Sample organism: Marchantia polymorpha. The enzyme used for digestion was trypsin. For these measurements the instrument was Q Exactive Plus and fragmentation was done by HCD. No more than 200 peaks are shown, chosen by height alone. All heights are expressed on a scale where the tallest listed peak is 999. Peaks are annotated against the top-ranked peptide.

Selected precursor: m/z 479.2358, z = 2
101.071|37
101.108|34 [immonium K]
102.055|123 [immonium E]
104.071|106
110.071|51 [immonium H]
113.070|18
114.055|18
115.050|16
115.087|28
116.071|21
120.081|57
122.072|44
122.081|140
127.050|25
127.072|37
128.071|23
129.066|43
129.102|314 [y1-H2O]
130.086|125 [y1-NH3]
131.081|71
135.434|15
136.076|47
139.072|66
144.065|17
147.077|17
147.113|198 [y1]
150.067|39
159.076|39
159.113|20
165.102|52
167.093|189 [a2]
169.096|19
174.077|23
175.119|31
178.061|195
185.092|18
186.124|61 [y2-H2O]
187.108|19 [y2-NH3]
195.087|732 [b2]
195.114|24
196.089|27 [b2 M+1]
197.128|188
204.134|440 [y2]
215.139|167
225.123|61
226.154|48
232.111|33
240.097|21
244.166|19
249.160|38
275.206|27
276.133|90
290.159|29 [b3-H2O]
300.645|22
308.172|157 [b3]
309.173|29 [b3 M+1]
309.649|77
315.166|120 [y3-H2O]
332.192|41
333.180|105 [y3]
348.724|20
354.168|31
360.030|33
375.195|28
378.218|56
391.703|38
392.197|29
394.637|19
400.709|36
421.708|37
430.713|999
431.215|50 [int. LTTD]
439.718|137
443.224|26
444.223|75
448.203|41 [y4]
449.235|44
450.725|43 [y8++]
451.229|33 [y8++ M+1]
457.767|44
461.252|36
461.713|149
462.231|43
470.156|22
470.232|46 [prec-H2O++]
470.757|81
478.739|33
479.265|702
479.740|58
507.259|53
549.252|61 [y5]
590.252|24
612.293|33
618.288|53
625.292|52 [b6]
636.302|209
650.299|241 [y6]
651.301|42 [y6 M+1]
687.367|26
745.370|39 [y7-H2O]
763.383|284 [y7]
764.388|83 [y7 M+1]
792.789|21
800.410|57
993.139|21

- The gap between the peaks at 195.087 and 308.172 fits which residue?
  gap=113.085; residue=leucine or isoleucine (L/I); residue mass=113.084

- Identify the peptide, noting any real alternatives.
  {"GHLTTDEGK": 0.99}

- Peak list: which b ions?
  b2, b3 and b6.

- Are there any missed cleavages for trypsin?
  None were missed.